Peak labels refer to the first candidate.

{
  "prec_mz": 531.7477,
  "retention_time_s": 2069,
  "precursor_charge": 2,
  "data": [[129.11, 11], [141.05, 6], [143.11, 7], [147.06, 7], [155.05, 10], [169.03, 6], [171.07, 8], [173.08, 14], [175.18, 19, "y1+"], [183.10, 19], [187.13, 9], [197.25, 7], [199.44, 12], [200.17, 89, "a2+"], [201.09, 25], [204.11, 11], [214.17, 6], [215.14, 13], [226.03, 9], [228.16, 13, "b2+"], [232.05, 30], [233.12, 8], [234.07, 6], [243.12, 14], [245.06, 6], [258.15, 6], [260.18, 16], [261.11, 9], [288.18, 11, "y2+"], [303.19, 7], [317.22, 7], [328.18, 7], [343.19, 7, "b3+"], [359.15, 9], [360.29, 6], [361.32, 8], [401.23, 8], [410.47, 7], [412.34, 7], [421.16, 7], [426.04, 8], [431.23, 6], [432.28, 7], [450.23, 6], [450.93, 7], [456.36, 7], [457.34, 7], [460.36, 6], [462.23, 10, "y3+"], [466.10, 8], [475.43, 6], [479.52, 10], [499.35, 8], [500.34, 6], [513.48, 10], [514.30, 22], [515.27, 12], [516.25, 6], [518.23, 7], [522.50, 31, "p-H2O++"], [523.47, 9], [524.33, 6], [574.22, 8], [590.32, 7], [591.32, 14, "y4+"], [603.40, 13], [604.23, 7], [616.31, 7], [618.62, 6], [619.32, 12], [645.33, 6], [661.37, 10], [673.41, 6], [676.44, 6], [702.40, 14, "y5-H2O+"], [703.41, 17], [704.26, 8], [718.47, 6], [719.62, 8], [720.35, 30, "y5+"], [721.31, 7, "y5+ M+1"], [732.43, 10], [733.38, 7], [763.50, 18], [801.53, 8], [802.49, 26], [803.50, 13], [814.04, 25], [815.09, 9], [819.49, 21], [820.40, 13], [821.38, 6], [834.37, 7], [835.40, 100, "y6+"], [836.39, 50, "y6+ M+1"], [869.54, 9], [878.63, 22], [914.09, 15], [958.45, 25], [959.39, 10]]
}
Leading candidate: NIDEEC(pam)LR
Est. probability: 0.75

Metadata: The proteins had been digested by trypsin. Precursors were fragmented using HCD; instrument: Orbitrap Fusion. Low-resolution MS/MS; allow 0.5 m/z on fragment masses.